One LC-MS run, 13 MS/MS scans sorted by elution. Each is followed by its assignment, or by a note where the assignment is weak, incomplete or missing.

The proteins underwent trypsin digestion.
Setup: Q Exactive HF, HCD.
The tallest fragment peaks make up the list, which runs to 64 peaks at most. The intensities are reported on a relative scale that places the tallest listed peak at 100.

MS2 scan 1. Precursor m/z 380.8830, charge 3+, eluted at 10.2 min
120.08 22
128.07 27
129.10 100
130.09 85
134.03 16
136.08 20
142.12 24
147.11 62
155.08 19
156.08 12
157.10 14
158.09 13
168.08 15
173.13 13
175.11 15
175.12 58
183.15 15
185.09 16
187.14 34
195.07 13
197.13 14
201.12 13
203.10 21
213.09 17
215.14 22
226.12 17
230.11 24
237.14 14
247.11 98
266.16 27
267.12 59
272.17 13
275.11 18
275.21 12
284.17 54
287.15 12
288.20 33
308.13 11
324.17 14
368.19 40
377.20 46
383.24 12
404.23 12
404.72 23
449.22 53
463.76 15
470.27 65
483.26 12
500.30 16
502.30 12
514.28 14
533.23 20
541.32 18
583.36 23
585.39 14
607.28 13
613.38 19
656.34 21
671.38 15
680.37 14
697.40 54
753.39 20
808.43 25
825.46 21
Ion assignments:
129.10  y1-18
130.09  y1-17
147.11  y1
187.14  a2
197.13  b2-18
215.14  b2
266.16  y2-18
284.17  y2
324.17  internal SVH
383.24  y3
404.23  y7-18^2+
404.72  y7-17^2+
463.76  y8^2+
470.27  y4
514.28  y9^2+
583.36  y5
680.37  y6-17
697.40  y6
808.43  y7-17
825.46  y7
Rank 1: ITTQNLSVHK
Confidence in the match: 99%
Alternative assignments: none close
Calculated mass: 1139.6299 Da
Mass error: -2.4 ppm
Bonds covered: 9 of 9

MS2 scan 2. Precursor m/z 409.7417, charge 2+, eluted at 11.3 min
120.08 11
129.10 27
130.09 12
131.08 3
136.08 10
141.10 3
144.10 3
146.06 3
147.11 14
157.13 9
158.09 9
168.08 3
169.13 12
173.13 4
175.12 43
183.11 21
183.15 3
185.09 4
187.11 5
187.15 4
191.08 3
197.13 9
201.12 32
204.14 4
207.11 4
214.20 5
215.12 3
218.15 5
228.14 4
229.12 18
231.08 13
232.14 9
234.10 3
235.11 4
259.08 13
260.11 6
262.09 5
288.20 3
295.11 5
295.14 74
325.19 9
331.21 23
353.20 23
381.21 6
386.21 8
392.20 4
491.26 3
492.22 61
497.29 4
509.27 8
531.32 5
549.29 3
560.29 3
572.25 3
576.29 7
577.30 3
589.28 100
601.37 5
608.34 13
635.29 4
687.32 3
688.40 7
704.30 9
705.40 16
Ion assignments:
129.10  y1-18
130.09  y1-17
136.08  Imm-Y
147.11  y1
183.15  a2
201.12  y2-17
218.15  y2
353.20  y6^2+
381.21  y3
491.26  y4-18
509.27  y4
608.34  y5
705.40  y6
Rank 1: IPVQYAK
Confidence in the match: 95%
Alternative assignments: none close
Calculated mass: 817.4698 Da
Mass error: -1.1 ppm
Bonds covered: 6 of 6

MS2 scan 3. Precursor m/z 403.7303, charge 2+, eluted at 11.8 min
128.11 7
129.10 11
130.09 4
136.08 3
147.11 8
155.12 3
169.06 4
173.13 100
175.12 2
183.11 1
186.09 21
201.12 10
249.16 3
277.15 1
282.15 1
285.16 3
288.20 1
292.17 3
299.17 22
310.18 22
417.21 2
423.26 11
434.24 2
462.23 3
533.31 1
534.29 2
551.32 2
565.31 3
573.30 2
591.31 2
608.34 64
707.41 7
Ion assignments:
136.08  Imm-Y
175.12  y1
299.17  b4
565.31  y5
Rank 1: IAGGVAYR
Confidence in the match: 45%
Alternative assignments: NLAYGLR - 5%; something else - 50%
The evidence is split between these peptides.

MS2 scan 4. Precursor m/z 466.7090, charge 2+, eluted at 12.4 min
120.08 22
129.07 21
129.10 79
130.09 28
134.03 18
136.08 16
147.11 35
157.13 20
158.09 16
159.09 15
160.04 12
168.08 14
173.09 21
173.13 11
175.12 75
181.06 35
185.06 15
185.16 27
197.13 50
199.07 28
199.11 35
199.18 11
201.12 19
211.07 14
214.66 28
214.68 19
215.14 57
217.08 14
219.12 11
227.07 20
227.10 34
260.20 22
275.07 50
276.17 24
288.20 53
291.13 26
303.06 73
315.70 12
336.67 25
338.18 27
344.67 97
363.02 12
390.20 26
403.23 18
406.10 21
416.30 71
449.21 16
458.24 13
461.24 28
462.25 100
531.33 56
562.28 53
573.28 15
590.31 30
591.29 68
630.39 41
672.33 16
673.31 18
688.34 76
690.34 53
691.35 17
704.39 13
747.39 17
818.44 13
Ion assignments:
158.09  y1-17
159.09  Imm-W
175.12  y1
217.08  a2
227.07  b2-18
276.17  y2
344.67  y5^2+
462.25  y3
573.28  y4-18
591.29  y4
688.34  y5
Rank 1: EDPEWTR
Confidence in the match: 90%
Alternative assignments: none close
Calculated mass: 931.4036 Da
Mass error: -0.1 ppm
Bonds covered: 5 of 6

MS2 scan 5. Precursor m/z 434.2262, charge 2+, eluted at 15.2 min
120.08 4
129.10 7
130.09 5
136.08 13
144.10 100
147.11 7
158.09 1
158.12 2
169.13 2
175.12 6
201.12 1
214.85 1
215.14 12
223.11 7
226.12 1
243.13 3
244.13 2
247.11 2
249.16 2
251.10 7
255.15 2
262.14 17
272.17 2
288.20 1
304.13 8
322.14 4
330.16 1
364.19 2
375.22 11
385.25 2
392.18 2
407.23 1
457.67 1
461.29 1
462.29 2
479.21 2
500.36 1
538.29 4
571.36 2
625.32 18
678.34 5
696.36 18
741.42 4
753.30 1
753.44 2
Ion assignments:
129.10  y1-18
130.09  y1-17
136.08  Imm-Y
147.11  y1
215.14  b2
244.13  y2-18
262.14  y2
330.16  b3
375.22  y3
392.18  internal DYL
538.29  y4
Rank 1: LTDYLDK
Confidence in the match: 75%
Alternative assignments: something else - 25%

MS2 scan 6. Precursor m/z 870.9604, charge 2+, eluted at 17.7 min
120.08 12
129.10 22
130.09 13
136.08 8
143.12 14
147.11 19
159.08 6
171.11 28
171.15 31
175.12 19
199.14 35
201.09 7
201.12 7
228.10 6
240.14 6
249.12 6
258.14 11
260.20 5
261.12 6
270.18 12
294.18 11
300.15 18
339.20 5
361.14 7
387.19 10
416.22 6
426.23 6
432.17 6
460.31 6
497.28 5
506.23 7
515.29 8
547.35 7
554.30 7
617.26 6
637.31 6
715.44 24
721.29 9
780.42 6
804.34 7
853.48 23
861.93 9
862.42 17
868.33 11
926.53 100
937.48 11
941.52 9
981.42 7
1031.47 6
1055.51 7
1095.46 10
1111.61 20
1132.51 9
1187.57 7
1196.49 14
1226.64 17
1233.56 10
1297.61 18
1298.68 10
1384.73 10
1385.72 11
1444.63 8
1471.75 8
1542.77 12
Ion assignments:
129.10  y1-18
130.09  y1-17
143.12  internal VA-28
147.11  y1
159.08  internal AS
171.11  internal VA
171.15  a2
199.14  b2
201.12  internal SL
240.14  internal VAS-18
258.14  internal VAS
260.20  y2
270.18  b3
339.20  b4-18
361.14  internal SSAD
426.23  b5-18
460.31  y4
497.28  b6-18
515.29  b6
547.35  y5
715.44  y7
926.53  y9
1111.61  y11
1226.64  y12
1542.77  y16
Rank 1: VVASSADGQPNPASSLLK
Confidence in the match: 99%
Alternative assignments: none close
Calculated mass: 1739.9054 Da
Mass error: +0.5 ppm
Bonds covered: 10 of 17

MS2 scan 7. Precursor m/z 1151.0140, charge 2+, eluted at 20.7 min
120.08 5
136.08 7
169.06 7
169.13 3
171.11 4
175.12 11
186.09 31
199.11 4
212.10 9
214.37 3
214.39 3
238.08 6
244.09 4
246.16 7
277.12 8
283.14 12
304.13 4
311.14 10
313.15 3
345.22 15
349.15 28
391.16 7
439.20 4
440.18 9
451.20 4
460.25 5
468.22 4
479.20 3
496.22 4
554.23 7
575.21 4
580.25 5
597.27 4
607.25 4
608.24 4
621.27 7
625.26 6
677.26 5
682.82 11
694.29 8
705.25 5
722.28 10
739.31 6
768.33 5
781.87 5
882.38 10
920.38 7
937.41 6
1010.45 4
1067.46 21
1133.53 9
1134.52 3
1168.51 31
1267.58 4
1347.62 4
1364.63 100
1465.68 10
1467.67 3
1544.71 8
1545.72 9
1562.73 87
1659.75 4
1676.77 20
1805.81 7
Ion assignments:
120.08  Imm-F
136.08  Imm-Y
169.06  b2-17
171.11  internal VA
175.12  y1
186.09  b2
199.11  internal PT
212.10  internal NP
244.09  internal EN
246.16  y2
277.12  internal FE
283.14  internal YF-28
311.14  internal YF
313.15  internal NPT
345.22  y3
349.15  b3
391.16  internal FEN
439.20  internal QYF
440.18  internal YFE
460.25  y4
468.22  a4
479.20  b4-17
496.22  b4
554.23  internal YFEN
607.25  b5-18
608.24  b5-17
621.27  y5
625.26  b5
682.82  y12^2+
722.28  b6-17
739.31  b6
768.33  y6
781.87  y14^2+
882.38  y7
920.38  b8-17
937.41  b8
1067.46  y9
1133.53  b10
1168.51  y10
1267.58  y11
1364.63  y12
1465.68  y13
1544.71  y14-18
1545.72  y14-17
1562.73  y14
1659.75  y15-17
1676.77  y15
1805.81  y16
Rank 1: GQYFENPTPVTGQNFC[+58.0055]DVAR
Confidence in the match: 90%
Alternative assignments: none close

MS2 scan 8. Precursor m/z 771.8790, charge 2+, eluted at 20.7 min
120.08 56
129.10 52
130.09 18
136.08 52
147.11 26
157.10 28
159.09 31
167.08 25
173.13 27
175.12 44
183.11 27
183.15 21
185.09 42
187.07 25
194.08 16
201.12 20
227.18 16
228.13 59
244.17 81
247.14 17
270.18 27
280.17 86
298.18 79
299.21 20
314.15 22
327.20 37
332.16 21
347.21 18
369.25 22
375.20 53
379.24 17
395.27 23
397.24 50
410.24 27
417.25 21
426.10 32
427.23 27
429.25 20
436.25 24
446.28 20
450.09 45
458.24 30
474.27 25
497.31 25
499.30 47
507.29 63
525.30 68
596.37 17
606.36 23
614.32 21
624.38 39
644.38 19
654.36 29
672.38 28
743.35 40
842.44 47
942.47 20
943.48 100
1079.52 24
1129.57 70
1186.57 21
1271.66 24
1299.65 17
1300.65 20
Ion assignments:
129.10  a2
157.10  b2
159.09  Imm-W
175.12  y1
228.13  b3
499.30  y4
614.32  y5
842.44  y7
943.48  y8
1129.57  y9
Rank 1: VGAGEWTVEDNPLR
Confidence in the match: 99%
Alternative assignments: none close
Calculated mass: 1541.7474 Da
Mass error: -2.6 ppm
Bonds covered: 8 of 13

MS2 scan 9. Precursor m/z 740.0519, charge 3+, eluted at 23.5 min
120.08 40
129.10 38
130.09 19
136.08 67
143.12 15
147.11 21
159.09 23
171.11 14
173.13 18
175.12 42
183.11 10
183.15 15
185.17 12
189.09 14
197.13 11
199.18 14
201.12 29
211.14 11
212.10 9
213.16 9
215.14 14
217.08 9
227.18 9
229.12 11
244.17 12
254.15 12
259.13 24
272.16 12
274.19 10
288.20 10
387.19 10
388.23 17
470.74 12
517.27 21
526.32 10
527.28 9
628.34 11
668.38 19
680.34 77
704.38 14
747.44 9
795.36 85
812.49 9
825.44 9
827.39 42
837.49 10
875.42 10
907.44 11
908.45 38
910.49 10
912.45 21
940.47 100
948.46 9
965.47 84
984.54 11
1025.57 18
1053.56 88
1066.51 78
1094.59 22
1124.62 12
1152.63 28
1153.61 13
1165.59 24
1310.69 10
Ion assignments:
136.08  Imm-Y
143.12  internal GL-28
171.11  internal GL
173.13  internal VT-28
175.12  y1
183.11  internal VT-18
183.15  internal PL-28
185.17  internal IV-28
189.09  a2
199.18  internal II-28
201.12  internal VT
211.14  internal PL
213.16  internal IV
217.08  b2
227.18  internal II
229.12  internal LD
274.19  y2
387.19  internal TGLD
388.23  y3
470.74  b8^2+
517.27  y4
527.28  b9^2+
680.34  y5
795.36  y6
827.39  b7
908.45  y7
940.47  b8
965.47  y8
1025.57  a9
1053.56  b9
1066.51  y9
1152.63  b10
1165.59  y10
1310.69  b12
Rank 1: DTPLRDEIIVTGLDYENVR
Confidence in the match: 99%
Alternative assignments: none close
Calculated mass: 2217.1277 Da
Mass error: +2.8 ppm
Bonds covered: 13 of 18

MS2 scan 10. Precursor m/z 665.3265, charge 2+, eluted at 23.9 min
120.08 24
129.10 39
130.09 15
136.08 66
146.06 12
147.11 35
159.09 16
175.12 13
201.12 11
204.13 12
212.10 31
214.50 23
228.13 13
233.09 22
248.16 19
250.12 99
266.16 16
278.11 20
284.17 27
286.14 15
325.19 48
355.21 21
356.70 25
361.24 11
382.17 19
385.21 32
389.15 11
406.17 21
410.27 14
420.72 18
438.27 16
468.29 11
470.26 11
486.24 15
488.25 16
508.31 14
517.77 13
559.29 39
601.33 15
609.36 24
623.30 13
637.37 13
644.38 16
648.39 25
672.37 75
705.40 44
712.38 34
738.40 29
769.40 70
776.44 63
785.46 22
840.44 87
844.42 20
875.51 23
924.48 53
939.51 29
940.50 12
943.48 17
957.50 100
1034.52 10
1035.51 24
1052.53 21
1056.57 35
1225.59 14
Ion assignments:
120.08  Imm-F
129.10  y1-18
130.09  y1-17
136.08  Imm-Y
147.11  y1
159.09  Imm-W
248.16  y2
250.12  a2
278.11  b2
361.24  y3
389.15  b3-17
406.17  b3
508.31  y4
517.77  y8-18^2+
609.36  y5
738.40  y6
924.48  y7
1035.51  y8-17
1052.53  y8
Rank 1: NYQWETFLTK
Confidence in the match: 99%
Alternative assignments: none close
Calculated mass: 1328.6401 Da
Mass error: -1.2 ppm
Bonds covered: 8 of 9
Looks chimeric with: IPNIYAIGDVVAGPM[Oxidation]LAHK (3+, m/z 665.70): y2 284.17, b3 325.19, y3 355.21, b4 438.27, y4 468.29, b6 672.37, y6 712.38, y7 769.40, b7 785.46, y8 840.44, y9 939.51, b9 957.50, b10 1056.57

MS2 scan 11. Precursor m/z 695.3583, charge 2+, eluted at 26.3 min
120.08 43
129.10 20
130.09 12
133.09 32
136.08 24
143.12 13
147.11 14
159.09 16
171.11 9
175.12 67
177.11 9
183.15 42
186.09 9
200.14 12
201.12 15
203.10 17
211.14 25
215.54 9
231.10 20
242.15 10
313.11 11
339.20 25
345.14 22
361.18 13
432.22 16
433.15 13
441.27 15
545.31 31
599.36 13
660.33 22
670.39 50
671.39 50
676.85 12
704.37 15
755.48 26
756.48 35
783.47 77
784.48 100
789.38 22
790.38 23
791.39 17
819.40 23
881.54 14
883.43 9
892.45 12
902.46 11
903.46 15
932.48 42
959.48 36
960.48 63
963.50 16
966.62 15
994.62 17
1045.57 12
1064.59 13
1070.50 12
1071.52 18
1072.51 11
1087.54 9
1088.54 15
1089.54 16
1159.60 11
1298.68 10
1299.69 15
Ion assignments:
159.09  Imm-W
175.12  y1
203.10  a2
231.10  b2
345.14  b3
704.37  y5
819.40  y6
932.48  y7
1045.57  y8
1159.60  y9
Rank 1: TENILDELTWR
Confidence in the match: 90%
Alternative assignments: none close
Calculated mass: 1388.6936 Da
Mass error: +6.1 ppm
Bonds covered: 6 of 10
Looks chimeric with: RLETVALPLQGLEDLAADR (3+, m/z 694.05): y3 361.18, y4 432.22, y5 545.31, y6 660.33, b6 670.39, b7 783.47, y7 789.38, y8 902.46, y9 959.48, y10 1087.54

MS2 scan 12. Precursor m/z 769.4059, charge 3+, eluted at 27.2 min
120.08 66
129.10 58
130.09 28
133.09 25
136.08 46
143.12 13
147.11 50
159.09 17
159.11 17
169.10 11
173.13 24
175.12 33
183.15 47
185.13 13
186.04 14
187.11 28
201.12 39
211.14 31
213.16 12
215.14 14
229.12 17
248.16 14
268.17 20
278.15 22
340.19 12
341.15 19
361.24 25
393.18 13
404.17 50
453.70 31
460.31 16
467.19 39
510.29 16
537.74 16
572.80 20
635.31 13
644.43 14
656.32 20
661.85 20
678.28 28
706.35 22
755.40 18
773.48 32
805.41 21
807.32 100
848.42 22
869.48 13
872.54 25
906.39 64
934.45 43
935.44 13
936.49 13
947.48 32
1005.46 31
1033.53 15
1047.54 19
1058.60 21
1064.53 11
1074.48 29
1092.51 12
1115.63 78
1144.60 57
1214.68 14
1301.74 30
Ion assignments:
129.10  y1-18
130.09  y1-17
147.11  y1
159.11  internal VS-28
169.10  internal VS-18
185.13  internal AL
187.11  internal VS
201.12  internal EV-28
213.16  internal LV
215.14  internal LT
229.12  internal EV
248.16  y2
341.15  internal PNE
361.24  y3
404.17  b7^2+
453.70  b8^2+
460.31  y4
467.19  b4
537.74  b10-18^2+
644.43  y6
678.28  b6
773.48  y7
807.32  b7
872.54  y8
906.39  b8
1005.46  b9
1058.60  y10
1074.48  b10-18
1092.51  b10
1115.63  y11
1214.68  y12
1301.74  y13
Rank 1: HDVDPNEVVSVGDAVEALVLTK
Confidence in the match: 90%
Alternative assignments: none close
Calculated mass: 2305.1802 Da
Mass error: +6.8 ppm
Bonds covered: 15 of 21

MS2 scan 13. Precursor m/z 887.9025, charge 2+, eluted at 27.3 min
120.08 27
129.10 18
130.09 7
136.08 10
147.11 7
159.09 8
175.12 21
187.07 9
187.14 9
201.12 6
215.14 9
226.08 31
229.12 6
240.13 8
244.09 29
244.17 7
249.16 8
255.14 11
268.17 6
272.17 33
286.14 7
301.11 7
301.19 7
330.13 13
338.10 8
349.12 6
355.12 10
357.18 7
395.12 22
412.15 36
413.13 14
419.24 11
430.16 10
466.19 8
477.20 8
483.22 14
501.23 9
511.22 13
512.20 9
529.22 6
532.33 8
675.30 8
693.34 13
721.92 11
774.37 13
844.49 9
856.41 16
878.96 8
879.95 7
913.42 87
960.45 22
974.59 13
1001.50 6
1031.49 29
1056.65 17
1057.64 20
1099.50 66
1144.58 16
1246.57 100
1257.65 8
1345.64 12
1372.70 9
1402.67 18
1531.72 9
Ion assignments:
120.08  Imm-F
136.08  Imm-Y
159.09  Imm-W
175.12  y1
187.07  internal EG
226.08  b2-18
244.09  b2
255.14  y2-17
272.17  y2
286.14  internal EGV
301.11  internal NEG
355.12  b3-18
412.15  b4-18
413.13  b4-17
419.24  y3
430.16  b4
501.23  a5
511.22  b5-18
512.20  b5-17
529.22  b5
532.33  y4
693.34  y5
856.41  y6
913.42  y7
1099.50  y8
1246.57  y9
1345.64  y10
1402.67  y11
1531.72  y12
Rank 1: ENEGVFWGYC[+58.0055]LFPR
Confidence in the match: 90%
Alternative assignments: none close